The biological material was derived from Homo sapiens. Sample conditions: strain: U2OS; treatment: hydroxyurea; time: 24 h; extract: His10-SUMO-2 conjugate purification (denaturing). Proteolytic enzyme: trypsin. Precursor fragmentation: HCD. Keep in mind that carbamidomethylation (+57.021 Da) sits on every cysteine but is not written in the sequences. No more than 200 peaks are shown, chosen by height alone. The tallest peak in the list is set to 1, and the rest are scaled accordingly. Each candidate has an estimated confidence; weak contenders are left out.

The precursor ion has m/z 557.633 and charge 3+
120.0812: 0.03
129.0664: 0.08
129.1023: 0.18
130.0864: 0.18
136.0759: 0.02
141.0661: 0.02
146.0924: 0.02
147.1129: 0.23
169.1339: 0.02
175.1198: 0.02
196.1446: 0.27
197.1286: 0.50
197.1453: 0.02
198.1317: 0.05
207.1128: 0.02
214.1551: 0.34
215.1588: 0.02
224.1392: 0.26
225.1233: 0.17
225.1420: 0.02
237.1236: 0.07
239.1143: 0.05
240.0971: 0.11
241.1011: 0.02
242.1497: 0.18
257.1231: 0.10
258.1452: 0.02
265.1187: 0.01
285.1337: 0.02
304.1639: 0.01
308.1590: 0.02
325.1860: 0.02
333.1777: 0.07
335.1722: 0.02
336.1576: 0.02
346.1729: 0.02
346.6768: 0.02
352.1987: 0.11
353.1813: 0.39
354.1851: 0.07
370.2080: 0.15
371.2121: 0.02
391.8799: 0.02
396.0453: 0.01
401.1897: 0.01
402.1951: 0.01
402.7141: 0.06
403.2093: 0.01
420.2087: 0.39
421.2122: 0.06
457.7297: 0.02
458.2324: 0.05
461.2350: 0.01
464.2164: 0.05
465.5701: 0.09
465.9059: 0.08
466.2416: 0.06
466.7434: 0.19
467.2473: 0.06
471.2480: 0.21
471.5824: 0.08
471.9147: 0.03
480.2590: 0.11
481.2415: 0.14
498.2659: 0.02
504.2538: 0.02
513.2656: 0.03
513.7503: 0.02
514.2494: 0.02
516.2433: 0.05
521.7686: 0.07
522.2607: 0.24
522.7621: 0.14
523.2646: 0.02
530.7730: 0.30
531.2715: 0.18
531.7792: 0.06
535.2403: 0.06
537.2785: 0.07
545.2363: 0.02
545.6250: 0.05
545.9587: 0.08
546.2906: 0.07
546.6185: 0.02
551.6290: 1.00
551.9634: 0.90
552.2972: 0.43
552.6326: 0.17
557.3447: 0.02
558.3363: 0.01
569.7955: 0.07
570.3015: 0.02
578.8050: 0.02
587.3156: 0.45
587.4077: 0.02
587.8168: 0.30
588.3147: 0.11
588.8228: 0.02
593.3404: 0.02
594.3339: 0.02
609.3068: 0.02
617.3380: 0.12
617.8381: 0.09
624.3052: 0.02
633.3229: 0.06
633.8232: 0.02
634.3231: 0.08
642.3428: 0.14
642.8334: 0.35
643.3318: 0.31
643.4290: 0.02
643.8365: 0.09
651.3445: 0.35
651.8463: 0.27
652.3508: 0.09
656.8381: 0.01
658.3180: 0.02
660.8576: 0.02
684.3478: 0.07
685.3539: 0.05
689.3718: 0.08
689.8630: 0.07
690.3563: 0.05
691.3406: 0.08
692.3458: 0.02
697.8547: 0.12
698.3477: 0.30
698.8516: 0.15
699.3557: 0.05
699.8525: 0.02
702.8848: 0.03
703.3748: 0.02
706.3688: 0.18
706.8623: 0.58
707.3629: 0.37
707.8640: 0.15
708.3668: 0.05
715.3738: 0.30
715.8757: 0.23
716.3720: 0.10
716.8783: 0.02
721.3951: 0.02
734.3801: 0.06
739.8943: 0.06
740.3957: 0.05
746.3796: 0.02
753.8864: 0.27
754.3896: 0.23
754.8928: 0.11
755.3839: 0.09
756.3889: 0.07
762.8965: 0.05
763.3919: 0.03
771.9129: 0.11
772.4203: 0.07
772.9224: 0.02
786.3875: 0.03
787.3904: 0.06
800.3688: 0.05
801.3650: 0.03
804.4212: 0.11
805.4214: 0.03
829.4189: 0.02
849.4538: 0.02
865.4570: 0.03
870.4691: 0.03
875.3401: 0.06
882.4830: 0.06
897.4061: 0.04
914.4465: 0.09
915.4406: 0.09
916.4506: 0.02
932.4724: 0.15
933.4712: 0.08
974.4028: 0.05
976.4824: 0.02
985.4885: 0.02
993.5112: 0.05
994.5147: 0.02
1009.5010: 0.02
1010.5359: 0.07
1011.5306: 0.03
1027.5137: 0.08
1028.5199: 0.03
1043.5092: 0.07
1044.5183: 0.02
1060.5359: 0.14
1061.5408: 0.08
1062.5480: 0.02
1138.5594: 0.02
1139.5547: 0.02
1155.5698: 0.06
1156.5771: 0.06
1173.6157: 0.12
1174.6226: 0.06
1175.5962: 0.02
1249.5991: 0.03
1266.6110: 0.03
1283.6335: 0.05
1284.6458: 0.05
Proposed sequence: QLQQLQQLRDSGEK
Confidence: near certain, 99%
PTMs: none
Theoretical neutral mass: 1669.8747 Da
From protein: U4/U6.U5 tri-snRNP-associated protein 1 (SART1, O43290)
Position in protein: 511-524
Precursor neutral mass: 1669.877 Da
Labelled peaks:
129.1023	y1-H2O
130.0864	y1-NH3
147.1129	y1
214.1551	a2
215.1588	a2 iso1
224.1392	b2-H2O
225.1233	b2-NH3
225.1420	b2-H2O iso1
242.1497	b2
257.1231	int(QQ)
258.1452	y2-H2O
333.1777	y3
346.1729	y6++
346.6768	y6++ iso1
352.1987	b3-H2O
353.1813	b3-NH3
354.1851	b3-NH3 iso1
370.2080	b3
371.2121	b3 iso1
402.1951	y4-H2O
402.7141	y7++
420.2087	y4
421.2122	y4 iso1
458.2324	y8-NH3++
466.7434	y8++
467.2473	y8++ iso1
480.2590	b4-H2O
481.2415	b4-NH3
498.2659	b4
521.7686	y9-H2O++
522.2607	y9-NH3++
522.7621	y9-NH3++ iso1
523.2646	y9-NH3++ iso2
530.7730	y9++
531.2715	y9++ iso1
535.2403	y5
551.6290	p-H2O+++
551.9634	p-H2O+++ iso1
552.2972	p-H2O+++ iso2
552.6326	p-H2O+++ iso3
578.8050	y10-NH3++
587.3156	y10++
587.8168	y10++ iso1
588.3147	y10++ iso2
593.3404	b5-H2O
617.3380	b10-H2O++
617.8381	b10-H2O++ iso1
642.3428	y11-H2O++
642.8334	y11-NH3++
643.3318	y11-NH3++ iso1
643.8365	y11-NH3++ iso2
651.3445	y11++
651.8463	y11++ iso1
652.3508	y11++ iso2
660.8576	b11-H2O++
689.3718	b12-H2O++
689.8630	b12-NH3++
691.3406	y6
692.3458	y6 iso1
706.3688	y12-H2O++
706.8623	y12-NH3++
707.3629	y12-NH3++ iso1
707.8640	y12-NH3++ iso2
708.3668	y12-NH3++ iso3
715.3738	y12++
715.8757	y12++ iso1
716.3720	y12++ iso2
716.8783	y12++ iso3
721.3951	b6-H2O
753.8864	b13-H2O++
754.3896	b13-H2O++ iso1
754.8928	b13-H2O++ iso2
762.8965	b13++
763.3919	b13++ iso1
771.9129	y13++
772.4203	y13++ iso1
772.9224	y13++ iso2
787.3904	y7-NH3
804.4212	y7
805.4214	y7 iso1
849.4538	b7-H2O
932.4724	y8
933.4712	y8 iso1
1043.5092	y9-NH3
1044.5183	y9-NH3 iso1
1060.5359	y9
1061.5408	y9 iso1
1062.5480	y9 iso2
1173.6157	y10
1174.6226	y10 iso1
1284.6458	y11-NH3